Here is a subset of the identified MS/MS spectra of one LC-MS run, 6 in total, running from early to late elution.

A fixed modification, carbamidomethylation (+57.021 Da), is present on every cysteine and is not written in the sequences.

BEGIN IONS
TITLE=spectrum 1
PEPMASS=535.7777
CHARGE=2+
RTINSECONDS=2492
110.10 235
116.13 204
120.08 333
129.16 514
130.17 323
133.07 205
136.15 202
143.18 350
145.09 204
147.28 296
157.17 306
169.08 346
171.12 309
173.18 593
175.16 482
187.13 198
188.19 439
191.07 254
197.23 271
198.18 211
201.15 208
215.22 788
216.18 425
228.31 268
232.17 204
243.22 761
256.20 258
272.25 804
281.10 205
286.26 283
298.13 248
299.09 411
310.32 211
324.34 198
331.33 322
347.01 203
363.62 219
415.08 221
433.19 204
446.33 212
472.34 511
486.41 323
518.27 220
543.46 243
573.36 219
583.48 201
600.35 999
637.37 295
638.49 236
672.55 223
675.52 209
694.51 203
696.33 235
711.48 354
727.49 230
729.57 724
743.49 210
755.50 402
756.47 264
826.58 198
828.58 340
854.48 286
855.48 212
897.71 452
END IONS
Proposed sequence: ELVEGPDGVR
Certainty: high, 99%
Bond coverage: 7 of 9
Source protein: Methionine--tRNA ligase (metG, Q9RUF3)
Peak labels: 157.17 = y1-H2O | 175.16 = y1 | 215.22 = a2 | 243.22 = b2 | 256.20 = y2-H2O | 272.25 = y5++ | 324.34 = b3-H2O | 331.33 = y3 | 415.08 = y8++ | 446.33 = y4 | 543.46 = y5 | 600.35 = y6 | 729.57 = y7 | 828.58 = y8

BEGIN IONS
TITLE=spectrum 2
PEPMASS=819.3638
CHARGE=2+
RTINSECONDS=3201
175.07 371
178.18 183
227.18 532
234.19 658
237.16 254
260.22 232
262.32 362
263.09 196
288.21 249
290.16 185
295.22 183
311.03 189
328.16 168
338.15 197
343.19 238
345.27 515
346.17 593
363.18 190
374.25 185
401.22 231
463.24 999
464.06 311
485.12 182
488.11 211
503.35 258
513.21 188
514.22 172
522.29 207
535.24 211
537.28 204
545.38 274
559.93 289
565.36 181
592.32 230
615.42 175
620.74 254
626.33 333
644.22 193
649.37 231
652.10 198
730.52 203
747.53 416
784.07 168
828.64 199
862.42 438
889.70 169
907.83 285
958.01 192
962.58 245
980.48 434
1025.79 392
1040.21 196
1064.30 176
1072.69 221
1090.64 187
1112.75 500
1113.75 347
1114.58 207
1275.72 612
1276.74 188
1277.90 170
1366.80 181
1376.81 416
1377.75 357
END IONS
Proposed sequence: NFTYSYDSTAAAGNR
Certainty: high, 99%
Bond coverage: 8 of 14
Source protein: 5`-nucleotidase family protein (DR_0505, Q9RX10)
Peak labels: 175.07 = y1 | 234.19 = a2 | 262.32 = b2 | 345.27 = b3-H2O | 346.17 = y3 | 363.18 = b3 | 374.25 = y8++ | 730.52 = y8-NH3 | 747.53 = y8 | 862.42 = y9 | 1025.79 = y10 | 1112.75 = y11 | 1113.75 = y11 isotope | 1275.72 = y12 | 1276.74 = y12 isotope | 1376.81 = y13 | 1377.75 = y13 isotope

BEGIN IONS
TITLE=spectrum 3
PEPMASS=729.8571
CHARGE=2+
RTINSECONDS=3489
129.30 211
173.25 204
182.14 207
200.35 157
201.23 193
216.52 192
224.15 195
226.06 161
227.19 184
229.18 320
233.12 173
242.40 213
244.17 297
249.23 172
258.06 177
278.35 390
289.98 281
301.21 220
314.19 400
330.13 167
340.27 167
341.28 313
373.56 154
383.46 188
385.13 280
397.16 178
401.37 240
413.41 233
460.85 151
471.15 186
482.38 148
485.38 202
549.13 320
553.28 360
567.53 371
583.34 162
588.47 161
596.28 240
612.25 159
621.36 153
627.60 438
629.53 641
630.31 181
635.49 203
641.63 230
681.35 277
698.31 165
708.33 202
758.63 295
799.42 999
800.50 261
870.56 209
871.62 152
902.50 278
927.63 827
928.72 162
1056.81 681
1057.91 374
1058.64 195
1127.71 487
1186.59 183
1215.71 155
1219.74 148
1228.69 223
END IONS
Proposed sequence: ETTAEGAGLPELDR
Certainty: high, 99%
Bond coverage: 7 of 13
Source protein: V-type ATP synthase subunit C (atpC, Q9RWH0)
Peak labels: 314.19 = b3-H2O | 629.53 = y5 | 799.42 = y7 | 800.50 = y7 isotope | 870.56 = y8 | 927.63 = y9 | 928.72 = y9 isotope | 1056.81 = y10 | 1057.91 = y10 isotope | 1127.71 = y11 | 1228.69 = y12

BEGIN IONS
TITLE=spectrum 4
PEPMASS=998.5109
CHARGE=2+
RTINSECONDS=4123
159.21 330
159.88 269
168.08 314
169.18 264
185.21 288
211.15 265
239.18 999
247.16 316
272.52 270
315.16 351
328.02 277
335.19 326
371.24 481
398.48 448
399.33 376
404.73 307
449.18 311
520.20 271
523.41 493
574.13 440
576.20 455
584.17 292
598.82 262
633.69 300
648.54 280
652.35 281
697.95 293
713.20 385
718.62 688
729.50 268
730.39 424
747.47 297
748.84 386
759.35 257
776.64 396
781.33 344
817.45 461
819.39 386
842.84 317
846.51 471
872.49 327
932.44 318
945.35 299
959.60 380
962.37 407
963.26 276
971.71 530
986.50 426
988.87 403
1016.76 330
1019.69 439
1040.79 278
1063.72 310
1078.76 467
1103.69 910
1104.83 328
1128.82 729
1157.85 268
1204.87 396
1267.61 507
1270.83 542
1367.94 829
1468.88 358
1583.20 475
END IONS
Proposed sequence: TLGAANTTYSGIAPGSYPVR
Certainty: high, 99%
Bond coverage: 9 of 19
Source protein: S-layer-like array-related protein (DR_1185, Q9RV45)
Peak labels: 272.52 = b3 | 371.24 = y3 | 730.39 = b8 | 846.51 = y8 | 959.60 = y9 | 1016.76 = y10 | 1103.69 = y11 | 1104.83 = y11 isotope | 1367.94 = y13 | 1468.88 = y14

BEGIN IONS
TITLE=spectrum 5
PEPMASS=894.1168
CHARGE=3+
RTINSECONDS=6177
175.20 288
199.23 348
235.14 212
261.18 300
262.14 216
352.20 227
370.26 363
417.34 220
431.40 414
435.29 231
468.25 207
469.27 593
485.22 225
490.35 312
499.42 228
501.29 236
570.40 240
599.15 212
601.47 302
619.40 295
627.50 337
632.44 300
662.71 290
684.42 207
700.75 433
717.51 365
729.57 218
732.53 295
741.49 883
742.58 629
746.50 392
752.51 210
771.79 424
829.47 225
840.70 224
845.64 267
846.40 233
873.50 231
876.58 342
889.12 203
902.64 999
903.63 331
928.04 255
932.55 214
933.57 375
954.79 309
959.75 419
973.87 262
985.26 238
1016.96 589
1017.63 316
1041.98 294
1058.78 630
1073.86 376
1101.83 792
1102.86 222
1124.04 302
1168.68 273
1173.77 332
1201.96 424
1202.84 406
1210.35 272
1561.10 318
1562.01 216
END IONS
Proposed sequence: ANTTVTFPSQGDNFVFNVGGPVGLNK
Certainty: fairly high, 90%
Bond coverage: 9 of 25
Source protein: S-layer-like array-related protein (DR_1185, Q9RV45)
Peak labels: 261.18 = y2 | 370.26 = b4-H2O | 431.40 = y4 | 570.40 = b6-H2O | 627.50 = y6 | 684.42 = y7 | 717.51 = b7-H2O | 741.49 = y8 | 840.70 = y9 | 954.79 = y10 | 973.87 = y19++ | 1101.83 = y11 | 1102.86 = y11 isotope | 1201.96 = b24-H2O++

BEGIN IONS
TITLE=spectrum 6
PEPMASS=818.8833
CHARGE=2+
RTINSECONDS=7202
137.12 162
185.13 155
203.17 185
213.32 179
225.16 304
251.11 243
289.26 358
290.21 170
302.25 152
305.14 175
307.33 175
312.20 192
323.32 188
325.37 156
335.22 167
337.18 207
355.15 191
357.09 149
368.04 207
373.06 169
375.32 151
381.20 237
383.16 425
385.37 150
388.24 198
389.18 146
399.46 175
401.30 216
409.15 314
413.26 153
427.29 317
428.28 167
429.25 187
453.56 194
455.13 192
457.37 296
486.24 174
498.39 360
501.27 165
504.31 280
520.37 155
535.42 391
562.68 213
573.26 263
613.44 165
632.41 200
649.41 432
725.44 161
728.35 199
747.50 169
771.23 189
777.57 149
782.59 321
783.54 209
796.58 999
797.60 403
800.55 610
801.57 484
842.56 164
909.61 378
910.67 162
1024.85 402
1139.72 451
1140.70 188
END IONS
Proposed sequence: [Gln->pyro-Glu]-QLSDADDIFNFVNR
Certainty: high, 99%
Bond coverage: 11 of 13
Source protein: NADH dehydrogenase II (DR_0950, Q9RVS2)
Peak labels: 225.16 = b2 | 289.26 = y2 | 312.20 = b3 | 388.24 = y3 | 409.15 = b4-H2O | 427.29 = b4 | 498.39 = b5 | 535.42 = y4 | 613.44 = b6 | 632.41 = y5-NH3 | 649.41 = y5 | 728.35 = b7 | 796.58 = y6 | 797.60 = y6 isotope | 909.61 = y7 | 910.67 = y7 isotope | 1024.85 = y8 | 1139.72 = y9 | 1140.70 = y9 isotope

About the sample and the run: Digestion enzyme: trypsin. Ion dissociation was performed by HCD. MS2 resolution: low (0.5 m/z tolerance).